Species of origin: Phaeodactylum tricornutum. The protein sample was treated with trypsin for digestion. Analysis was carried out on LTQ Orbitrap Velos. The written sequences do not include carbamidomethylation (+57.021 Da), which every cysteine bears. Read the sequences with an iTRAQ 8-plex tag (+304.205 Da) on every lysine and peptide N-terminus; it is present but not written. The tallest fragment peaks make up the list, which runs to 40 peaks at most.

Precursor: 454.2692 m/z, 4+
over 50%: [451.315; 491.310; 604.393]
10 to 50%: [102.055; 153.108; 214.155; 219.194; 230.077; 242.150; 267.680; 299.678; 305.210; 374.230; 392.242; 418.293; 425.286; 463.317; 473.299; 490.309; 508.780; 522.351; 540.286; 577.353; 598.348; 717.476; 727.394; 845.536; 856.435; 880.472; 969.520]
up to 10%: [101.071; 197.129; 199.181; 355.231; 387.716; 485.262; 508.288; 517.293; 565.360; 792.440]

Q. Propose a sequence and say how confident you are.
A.
  SVLIQLEEM(ox)K (high, 99%)

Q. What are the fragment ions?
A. immonium Q = 101.071, immonium E = 102.055, internal IQ-CO = 214.155, internal IQ = 242.150, y2-CH4SO++ = 267.680, y2++ = 299.678, whole tag = 305.210, internal LIQ = 355.231, b1 = 392.242, y1 = 451.315, a2 = 463.317, b2-H2O = 473.299, y5++ = 485.262, b2 = 491.310, y6-H2O++ = 540.286, y2 = 598.348, b3 = 604.393, b4 = 717.476, y3 = 727.394, y4-CH4SO = 792.440, b5 = 845.536, y4 = 856.435, y5 = 969.520

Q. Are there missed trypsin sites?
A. The peptide contains none.